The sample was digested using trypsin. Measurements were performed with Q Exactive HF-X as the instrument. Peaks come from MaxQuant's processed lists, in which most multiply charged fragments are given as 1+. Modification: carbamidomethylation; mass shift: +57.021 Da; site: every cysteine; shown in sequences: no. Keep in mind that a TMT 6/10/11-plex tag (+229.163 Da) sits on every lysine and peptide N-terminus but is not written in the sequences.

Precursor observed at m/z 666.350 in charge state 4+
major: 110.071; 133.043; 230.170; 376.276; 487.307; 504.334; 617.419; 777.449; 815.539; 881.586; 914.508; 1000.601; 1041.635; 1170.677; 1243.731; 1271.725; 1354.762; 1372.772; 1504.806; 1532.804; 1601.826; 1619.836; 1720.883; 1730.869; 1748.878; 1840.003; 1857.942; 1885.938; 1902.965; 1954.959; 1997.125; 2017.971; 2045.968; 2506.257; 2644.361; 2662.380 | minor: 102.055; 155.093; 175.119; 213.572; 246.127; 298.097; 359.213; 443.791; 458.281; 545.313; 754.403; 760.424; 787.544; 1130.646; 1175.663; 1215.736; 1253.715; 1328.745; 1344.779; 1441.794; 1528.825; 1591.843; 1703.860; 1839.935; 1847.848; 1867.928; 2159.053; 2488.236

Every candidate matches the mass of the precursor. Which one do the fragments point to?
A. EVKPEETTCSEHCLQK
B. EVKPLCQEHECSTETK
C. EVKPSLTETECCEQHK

Option A, EVKPEETTCSEHCLQK. Ion types: b and y; matched: 19 for A, 5 for B and 5 for C.

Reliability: very strong
Ions assigned: [(102.06, "imm. E"), (110.07, "imm. H"), (133.04, "imm. C(cam)"), (230.17, "whole tag"), (298.10, "internal-HC"), (359.21, "b1"), (376.28, "y1"), (458.28, "b2"), (487.31, "y2-NH3"), (504.33, "y2"), (617.42, "y3"), (760.42, "y4-NH3"), (777.45, "y4"), (787.54, "a3"), (815.54, "b3"), (914.51, "y5"), (1041.64, "b5"), (1170.68, "b6"), (1243.73, "a7"), (1253.72, "b7-H2O"), (1271.73, "b7"), (1344.78, "a8"), (1354.76, "b8-H2O"), (1372.77, "b8"), (1504.81, "a9"), (1532.80, "b9"), (1591.84, "a10"), (1601.83, "b10-H2O"), (1619.84, "b10"), (1720.88, "a11"), (1730.87, "b11-H2O"), (1748.88, "b11"), (1847.85, "y13"), (1857.94, "a12"), (1867.93, "b12-H2O"), (1885.94, "b12"), (2017.97, "a13"), (2045.97, "b13"), (2159.05, "b14"), (2662.38, "precursor")]